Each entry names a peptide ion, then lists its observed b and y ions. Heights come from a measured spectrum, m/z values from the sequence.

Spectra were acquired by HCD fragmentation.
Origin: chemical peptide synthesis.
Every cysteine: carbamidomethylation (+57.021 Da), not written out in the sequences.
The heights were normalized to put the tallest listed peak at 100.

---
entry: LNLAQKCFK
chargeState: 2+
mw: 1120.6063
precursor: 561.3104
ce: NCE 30
ions:
- {mz: 975.508, intensity: 41, label: "b8+"}
- {mz: 828.440, intensity: 47, label: "b7+"}
- {mz: 668.409, intensity: 50, label: "b6+"}
- {mz: 454.212, intensity: 100, label: "y3+"}
- {mz: 412.255, intensity: 9, label: "b4+"}
- {mz: 341.218, intensity: 16, label: "b3+"}
- {mz: 334.708, intensity: 12, label: "b6++"}
- {mz: 294.181, intensity: 51, label: "y2+"}
- {mz: 228.134, intensity: 36, label: "b2+"}
- {mz: 147.113, intensity: 88, label: "y1+"}

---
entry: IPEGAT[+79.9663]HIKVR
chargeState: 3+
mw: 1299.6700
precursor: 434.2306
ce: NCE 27
ions:
- {mz: 652.425, intensity: 8, label: "y5+"}
- {mz: 594.300, intensity: 100, label: "y10++"}
- {mz: 515.366, intensity: 13, label: "y4+"}
- {mz: 481.253, intensity: 26, label: "y8++"}
- {mz: 402.282, intensity: 18, label: "y3+"}
- {mz: 397.208, intensity: 26, label: "b4+"}
- {mz: 340.187, intensity: 5, label: "b3+"}
- {mz: 326.716, intensity: 8, label: "y5++"}
- {mz: 274.187, intensity: 7, label: "y2+"}
- {mz: 258.187, intensity: 5, label: "y4++"}
- {mz: 211.144, intensity: 13, label: "b2+"}
- {mz: 175.119, intensity: 12, label: "y1+"}

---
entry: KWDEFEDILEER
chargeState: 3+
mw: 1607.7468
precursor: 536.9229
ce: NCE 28
ions:
- {mz: 1063.473, intensity: 21, label: "b8+"}
- {mz: 950.389, intensity: 65, label: "b7+"}
- {mz: 903.442, intensity: 4, label: "y7+"}
- {mz: 835.362, intensity: 11, label: "b6+"}
- {mz: 774.399, intensity: 26, label: "y6+"}
- {mz: 706.320, intensity: 22, label: "b5+"}
- {mz: 659.372, intensity: 14, label: "y5+"}
- {mz: 559.251, intensity: 15, label: "b4+"}
- {mz: 546.288, intensity: 100, label: "y4+"}
- {mz: 475.698, intensity: 4, label: "b7++"}
- {mz: 433.204, intensity: 59, label: "y3+"}
- {mz: 430.208, intensity: 4, label: "b3+"}
- {mz: 330.190, intensity: 4, label: "y5++"}
- {mz: 304.162, intensity: 21, label: "y2+"}
- {mz: 273.648, intensity: 11, label: "y4++"}
- {mz: 175.119, intensity: 8, label: "y1+"}

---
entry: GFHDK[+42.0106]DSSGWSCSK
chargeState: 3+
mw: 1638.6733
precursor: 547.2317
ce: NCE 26
ions:
- {mz: 973.401, intensity: 25, label: "b9+"}
- {mz: 916.380, intensity: 12, label: "b8+"}
- {mz: 898.372, intensity: 18, label: "y8+"}
- {mz: 829.348, intensity: 18, label: "b7+"}
- {mz: 811.340, intensity: 39, label: "y7+"}
- {mz: 742.315, intensity: 36, label: "b6+"}
- {mz: 724.308, intensity: 91, label: "y6+"}
- {mz: 718.299, intensity: 1, label: "y12++"}
- {mz: 667.287, intensity: 49, label: "y5+"}
- {mz: 627.289, intensity: 15, label: "b5+"}
- {mz: 623.760, intensity: 2, label: "b11++"}
- {mz: 580.244, intensity: 5, label: "b10++"}
- {mz: 487.204, intensity: 4, label: "b9++"}
- {mz: 481.208, intensity: 100, label: "y4+"}
- {mz: 458.693, intensity: 6, label: "b8++"}
- {mz: 457.183, intensity: 5, label: "b4+"}
- {mz: 449.690, intensity: 16, label: "y8++"}
- {mz: 415.177, intensity: 18, label: "b7++"}
- {mz: 406.174, intensity: 25, label: "y7++"}
- {mz: 394.175, intensity: 15, label: "y3+"}
- {mz: 371.661, intensity: 21, label: "b6++"}
- {mz: 362.658, intensity: 20, label: "y6++"}
- {mz: 342.156, intensity: 4, label: "b3+"}
- {mz: 334.147, intensity: 12, label: "y5++"}
- {mz: 314.148, intensity: 3, label: "b5++"}
- {mz: 234.145, intensity: 8, label: "y2+"}
- {mz: 147.113, intensity: 5, label: "y1+"}

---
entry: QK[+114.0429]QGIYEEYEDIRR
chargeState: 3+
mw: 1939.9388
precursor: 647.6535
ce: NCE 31
ions:
- {mz: 1109.522, intensity: 1, label: "y8+"}
- {mz: 980.480, intensity: 1, label: "y7+"}
- {mz: 906.947, intensity: 6, label: "y13++"}
- {mz: 883.921, intensity: 3, label: "b13++"}
- {mz: 851.437, intensity: 2, label: "y6+"}
- {mz: 785.878, intensity: 82, label: "y12++"}
- {mz: 721.849, intensity: 100, label: "y11++"}
- {mz: 693.338, intensity: 11, label: "y10++"}
- {mz: 688.374, intensity: 1, label: "y5+"}
- {mz: 636.796, intensity: 50, label: "y9++"}
- {mz: 559.331, intensity: 3, label: "y4+"}
- {mz: 555.265, intensity: 9, label: "y8++"}
- {mz: 499.262, intensity: 2, label: "b3+"}
- {mz: 490.743, intensity: 9, label: "y7++"}
- {mz: 444.304, intensity: 6, label: "y3+"}
- {mz: 426.222, intensity: 10, label: "y6++"}
- {mz: 371.204, intensity: 5, label: "b2+"}
- {mz: 344.690, intensity: 1, label: "y5++"}
- {mz: 280.169, intensity: 3, label: "y4++"}
- {mz: 222.656, intensity: 15, label: "y3++"}
- {mz: 175.119, intensity: 8, label: "y1+"}

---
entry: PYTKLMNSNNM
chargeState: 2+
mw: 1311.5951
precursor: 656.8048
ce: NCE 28
ions:
- {mz: 1215.550, intensity: 37, label: "y10+"}
- {mz: 1163.551, intensity: 14, label: "b10+"}
- {mz: 1052.486, intensity: 82, label: "y9+"}
- {mz: 1049.508, intensity: 45, label: "b9+"}
- {mz: 951.439, intensity: 18, label: "y8+"}
- {mz: 935.466, intensity: 20, label: "b8+"}
- {mz: 848.433, intensity: 39, label: "b7+"}
- {mz: 823.344, intensity: 11, label: "y7+"}
- {mz: 734.391, intensity: 66, label: "b6+"}
- {mz: 710.260, intensity: 17, label: "y6+"}
- {mz: 608.278, intensity: 2, label: "y10++"}
- {mz: 603.350, intensity: 52, label: "b5+"}
- {mz: 582.279, intensity: 96, label: "b10++"}
- {mz: 579.219, intensity: 28, label: "y5+"}
- {mz: 525.258, intensity: 33, label: "b9++"}
- {mz: 490.266, intensity: 41, label: "b4+"}
- {mz: 468.236, intensity: 9, label: "b8++"}
- {mz: 465.176, intensity: 16, label: "y4+"}
- {mz: 378.144, intensity: 17, label: "y3+"}
- {mz: 362.171, intensity: 48, label: "b3+"}
- {mz: 264.101, intensity: 77, label: "y2+"}
- {mz: 261.123, intensity: 100, label: "b2+"}
- {mz: 150.058, intensity: 38, label: "y1+"}

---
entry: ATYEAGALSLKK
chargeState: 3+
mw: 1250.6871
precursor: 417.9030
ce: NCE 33
ions:
- {mz: 1079.609, intensity: 1, label: "y10+"}
- {mz: 916.546, intensity: 36, label: "y9+"}
- {mz: 787.504, intensity: 96, label: "y8+"}
- {mz: 716.466, intensity: 64, label: "y7+"}
- {mz: 659.445, intensity: 17, label: "y6+"}
- {mz: 593.257, intensity: 2, label: "b6+"}
- {mz: 588.408, intensity: 47, label: "y5+"}
- {mz: 540.308, intensity: 10, label: "y10++"}
- {mz: 475.324, intensity: 100, label: "y4+"}
- {mz: 465.198, intensity: 5, label: "b4+"}
- {mz: 458.777, intensity: 8, label: "y9++"}
- {mz: 394.255, intensity: 23, label: "y8++"}
- {mz: 388.292, intensity: 27, label: "y3+"}
- {mz: 358.737, intensity: 18, label: "y7++"}
- {mz: 330.226, intensity: 7, label: "y6++"}
- {mz: 294.708, intensity: 8, label: "y5++"}
- {mz: 275.208, intensity: 61, label: "y2+"}
- {mz: 238.166, intensity: 5, label: "y4++"}
- {mz: 173.092, intensity: 60, label: "b2+"}
- {mz: 147.113, intensity: 31, label: "y1+"}

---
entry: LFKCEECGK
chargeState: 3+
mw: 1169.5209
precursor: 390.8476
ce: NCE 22
ions:
- {mz: 782.281, intensity: 15, label: "y6+"}
- {mz: 622.250, intensity: 2, label: "y5+"}
- {mz: 529.226, intensity: 100, label: "y8++"}
- {mz: 493.208, intensity: 3, label: "y4+"}
- {mz: 455.691, intensity: 37, label: "y7++"}
- {mz: 364.165, intensity: 3, label: "y3+"}
- {mz: 261.160, intensity: 2, label: "b2+"}

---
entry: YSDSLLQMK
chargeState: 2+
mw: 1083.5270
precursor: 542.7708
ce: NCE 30
ions:
- {mz: 921.471, intensity: 100, label: "y8+"}
- {mz: 834.439, intensity: 94, label: "y7+"}
- {mz: 719.412, intensity: 35, label: "y6+"}
- {mz: 632.380, intensity: 15, label: "y5+"}
- {mz: 519.296, intensity: 31, label: "y4+"}
- {mz: 453.162, intensity: 4, label: "b4+"}
- {mz: 406.212, intensity: 19, label: "y3+"}
- {mz: 366.130, intensity: 4, label: "b3+"}
- {mz: 278.153, intensity: 17, label: "y2+"}
- {mz: 251.103, intensity: 28, label: "b2+"}
- {mz: 147.113, intensity: 9, label: "y1+"}